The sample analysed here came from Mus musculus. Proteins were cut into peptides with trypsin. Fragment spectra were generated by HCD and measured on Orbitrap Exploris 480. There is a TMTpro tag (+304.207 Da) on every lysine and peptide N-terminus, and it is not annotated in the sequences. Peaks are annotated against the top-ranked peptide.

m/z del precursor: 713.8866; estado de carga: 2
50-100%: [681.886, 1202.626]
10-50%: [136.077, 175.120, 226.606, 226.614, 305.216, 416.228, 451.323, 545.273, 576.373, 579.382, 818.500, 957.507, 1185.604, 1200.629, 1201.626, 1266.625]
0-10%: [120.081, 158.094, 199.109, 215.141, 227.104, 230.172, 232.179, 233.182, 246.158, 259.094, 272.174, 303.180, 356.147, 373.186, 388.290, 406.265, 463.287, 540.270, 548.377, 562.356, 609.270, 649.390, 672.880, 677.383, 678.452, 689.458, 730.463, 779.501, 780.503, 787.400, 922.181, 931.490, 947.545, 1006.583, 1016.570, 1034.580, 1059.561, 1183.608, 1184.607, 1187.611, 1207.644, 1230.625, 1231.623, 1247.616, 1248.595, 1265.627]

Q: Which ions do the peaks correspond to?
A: 158.094 y1-17, 175.120 y1, 246.158 y2, 305.216 whole tag, 406.265 b1, 416.228 y4-64, 463.287 b2, 545.273 y5-64, 548.377 a3, 576.373 b3, 609.270 y5, 681.886 prec-64^2, 689.458 b4, 787.400 y7-64, 818.500 b5, 947.545 b6, 957.507 y9-64, 1006.583 a7, 1016.570 b7-18, 1034.580 b7

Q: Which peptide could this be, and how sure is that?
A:
  TGILEESM(+15.99)AR (confident)

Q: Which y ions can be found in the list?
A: y1, y2 and y5.

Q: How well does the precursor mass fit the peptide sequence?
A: That is an error of +9.0 ppm, since the calculated m/z is 713.8802.

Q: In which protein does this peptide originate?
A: Synaptopodin (Synpo, Q8CC35), residues 595 to 604.